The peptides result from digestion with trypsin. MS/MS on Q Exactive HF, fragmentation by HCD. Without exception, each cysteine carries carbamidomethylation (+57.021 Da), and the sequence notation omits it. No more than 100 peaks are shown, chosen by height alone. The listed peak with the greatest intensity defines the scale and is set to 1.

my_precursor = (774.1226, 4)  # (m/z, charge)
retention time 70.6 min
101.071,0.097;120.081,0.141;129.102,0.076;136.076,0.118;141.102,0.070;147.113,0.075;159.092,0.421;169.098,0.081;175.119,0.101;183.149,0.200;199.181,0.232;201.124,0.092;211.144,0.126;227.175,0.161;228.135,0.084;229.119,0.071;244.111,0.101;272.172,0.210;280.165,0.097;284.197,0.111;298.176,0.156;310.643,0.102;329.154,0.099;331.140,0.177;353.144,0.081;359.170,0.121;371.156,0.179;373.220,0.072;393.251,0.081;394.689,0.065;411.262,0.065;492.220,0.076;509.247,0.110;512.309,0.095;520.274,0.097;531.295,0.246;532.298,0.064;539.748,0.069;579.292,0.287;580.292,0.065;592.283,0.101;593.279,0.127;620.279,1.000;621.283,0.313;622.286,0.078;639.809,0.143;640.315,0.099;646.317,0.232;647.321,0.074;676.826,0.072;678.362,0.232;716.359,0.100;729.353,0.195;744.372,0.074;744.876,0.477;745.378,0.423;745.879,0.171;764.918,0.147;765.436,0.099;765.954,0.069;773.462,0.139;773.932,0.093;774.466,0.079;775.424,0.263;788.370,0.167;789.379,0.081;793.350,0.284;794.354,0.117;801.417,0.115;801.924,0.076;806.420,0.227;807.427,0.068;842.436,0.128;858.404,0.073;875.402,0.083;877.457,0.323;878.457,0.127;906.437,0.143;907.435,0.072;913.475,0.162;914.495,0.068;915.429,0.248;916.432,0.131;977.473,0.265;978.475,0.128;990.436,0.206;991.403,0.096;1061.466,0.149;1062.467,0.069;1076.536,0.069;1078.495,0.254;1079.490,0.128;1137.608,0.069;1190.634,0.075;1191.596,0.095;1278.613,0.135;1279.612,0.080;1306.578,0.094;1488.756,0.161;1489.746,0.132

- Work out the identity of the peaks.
  147.113 y1; 520.274 y6; 744.372 y8; 858.404 y9; 915.429 y10; 1078.495 y11; 539.748 y11^2; 1278.613 y13; 639.809 y13^2; 1488.756 y15; 744.876 y15^2; 801.417 y16^2; 329.154 b3; 492.220 b4; 620.279 b5; 310.643 b5^2; 359.170 b6^2; 788.370 b7; 394.689 b7^2; 875.402 b8; 990.436 b9; 1061.466 b10; 1306.578 b13; 129.102 y1-H2O; 201.124 y2-NH3; 592.283 a5; 141.102 internal-PA-CO; 169.098 internal-PA; 183.149 internal-LP-CO; 211.144 internal-LP; 244.111 internal-GW; 280.165 internal-PLS-H2O; 298.176 internal-PLS; 331.140 internal-SGW; 371.156 internal-PASD; 411.262 internal-LPLS; 101.071 imm(Q); 136.076 imm(Y); 159.092 imm(W); 621.283 b5 isotope; 622.286 b5 2nd isotope; 640.315 y13^2 isotope; 745.378 y15^2 isotope; 745.879 y15^2 2nd isotope; 789.379 b7 isotope; 801.924 y16^2 isotope; 916.432 y10 isotope; 1062.467 b10 isotope; 1079.490 y11 isotope; 1279.612 y13 isotope

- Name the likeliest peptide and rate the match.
    RGDYQPASDATSGWLPLSLYGNSHSAGSAK	0.99

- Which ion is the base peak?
  The ion at m/z 620.279 is b5, corresponding to the first 5 residues (RGDYQ), charge 1+.

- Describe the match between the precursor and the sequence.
  The calculated m/z is 774.1220, so the error is +0.8 ppm.

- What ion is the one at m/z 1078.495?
  That peak, m/z 1078.495, is y11: the last 11 residues (YGNSHSAGSAK), charge 1+.

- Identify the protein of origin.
  Receptor-like protein kinase FERONIA (FER, Q9SCZ4), residues 476 to 505 (other genes whose proteins hold it: 4).